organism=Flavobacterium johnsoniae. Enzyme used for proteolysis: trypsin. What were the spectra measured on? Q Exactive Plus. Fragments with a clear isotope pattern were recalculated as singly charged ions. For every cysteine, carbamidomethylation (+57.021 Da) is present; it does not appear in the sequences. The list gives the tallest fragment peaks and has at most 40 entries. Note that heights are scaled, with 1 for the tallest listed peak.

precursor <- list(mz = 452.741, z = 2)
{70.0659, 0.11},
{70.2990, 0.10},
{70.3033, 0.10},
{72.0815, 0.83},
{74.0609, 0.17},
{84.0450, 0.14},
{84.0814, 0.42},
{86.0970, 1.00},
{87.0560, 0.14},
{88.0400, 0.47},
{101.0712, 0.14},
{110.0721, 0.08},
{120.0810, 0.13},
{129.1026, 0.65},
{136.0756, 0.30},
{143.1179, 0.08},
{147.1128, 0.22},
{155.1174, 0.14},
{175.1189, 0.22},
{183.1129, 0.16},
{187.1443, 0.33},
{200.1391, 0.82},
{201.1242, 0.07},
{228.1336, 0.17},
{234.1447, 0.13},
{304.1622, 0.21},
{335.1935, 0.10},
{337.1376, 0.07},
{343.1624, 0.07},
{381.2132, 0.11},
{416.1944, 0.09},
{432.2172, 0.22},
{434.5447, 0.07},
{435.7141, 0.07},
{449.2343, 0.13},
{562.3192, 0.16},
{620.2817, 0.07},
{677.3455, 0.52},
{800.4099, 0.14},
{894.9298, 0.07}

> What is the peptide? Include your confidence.
  NLDINTSK 99%

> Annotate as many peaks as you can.
86.0970: L/I immonium, 200.1391: a2, 129.1026: y1-H2O, 677.3455: y6, 88.0400: D immonium, 84.0814: K-NH3 immonium, 147.1128: y1, 228.1336: b2, 74.0609: T immonium, 562.3192: y5, 87.0560: a1, 234.1447: y2, 449.2343: y4, 335.1935: y3, 343.1624: b3

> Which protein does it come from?
Outer membrane protein OmpA (SAMN05444388_104100, A0A1M6V6X6), residues 150 to 157 (shared; other genes: 1).